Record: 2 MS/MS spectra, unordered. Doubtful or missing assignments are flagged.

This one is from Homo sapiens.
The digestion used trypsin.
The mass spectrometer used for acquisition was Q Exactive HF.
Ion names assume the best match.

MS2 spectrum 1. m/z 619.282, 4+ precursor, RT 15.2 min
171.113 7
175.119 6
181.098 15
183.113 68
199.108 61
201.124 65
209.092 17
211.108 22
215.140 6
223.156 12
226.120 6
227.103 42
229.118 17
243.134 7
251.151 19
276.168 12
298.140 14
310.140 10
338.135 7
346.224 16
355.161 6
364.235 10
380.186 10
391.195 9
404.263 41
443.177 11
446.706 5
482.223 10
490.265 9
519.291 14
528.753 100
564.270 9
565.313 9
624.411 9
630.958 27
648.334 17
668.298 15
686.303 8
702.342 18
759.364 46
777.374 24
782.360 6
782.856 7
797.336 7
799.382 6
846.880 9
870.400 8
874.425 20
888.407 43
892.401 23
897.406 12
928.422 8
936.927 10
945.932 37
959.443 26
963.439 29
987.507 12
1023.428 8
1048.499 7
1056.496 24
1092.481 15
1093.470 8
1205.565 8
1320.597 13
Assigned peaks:
m/z 404.26: y3 +TRK
m/z 519.29: y4 +D
m/z 648.33: y5 +E
m/z 777.37: y6 +E
m/z 892.40: y7 +D
m/z 446.71: y7 2+
m/z 298.14: y7 3+
m/z 963.44: y8 +A
m/z 482.22: y8 2+
m/z 1092.48: y9 +E
m/z 1205.57: y10 +L
m/z 1320.60: y11 +D
m/z 846.88: y14 2+ +EDK
m/z 897.41: y15 2+ +T
m/z 945.93: y16 2+ +P
m/z 630.96: y16 3+
m/z 229.12: b2 +EV
m/z 782.36: b7
m/z 759.36: y6-H2O
m/z 380.19: y6-H2O 2+
m/z 888.41: y15-H2O 2+
m/z 936.93: y16-H2O 2+
m/z 211.11: b2-H2O
m/z 782.86: b14-H2O 2+
m/z 201.12: a2
m/z 171.11: internal PT-CO
m/z 181.10: internal PT-H2O
m/z 199.11: internal PT
m/z 209.09: internal EP-H2O
m/z 215.14: internal LE-CO
m/z 227.10: internal EP
m/z 243.13: internal LE
m/z 443.18: internal PTED
m/z 686.30: internal PTEDKD
Putative peptide: EVEPEPTEDKDLEADEEDTRK - 0.99
Organism: Homo sapiens

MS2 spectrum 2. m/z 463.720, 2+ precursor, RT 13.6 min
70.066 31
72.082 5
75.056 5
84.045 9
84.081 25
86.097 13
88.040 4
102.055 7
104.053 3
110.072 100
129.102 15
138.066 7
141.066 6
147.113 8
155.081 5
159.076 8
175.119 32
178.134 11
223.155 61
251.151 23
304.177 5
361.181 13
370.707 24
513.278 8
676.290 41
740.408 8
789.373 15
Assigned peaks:
m/z 175.12: y1 +R
m/z 361.18: y3 +AD
m/z 676.29: y6 +AED
m/z 789.37: y7 +I
m/z 251.15: b2 +HI
m/z 304.18: b3-H2O
m/z 223.16: a2
m/z 84.05: E-H2O immonium
m/z 86.10: L/I immonium
m/z 88.04: D immonium
m/z 102.06: E immonium
m/z 110.07: H immonium
Putative peptide: HIAEDADR - 0.75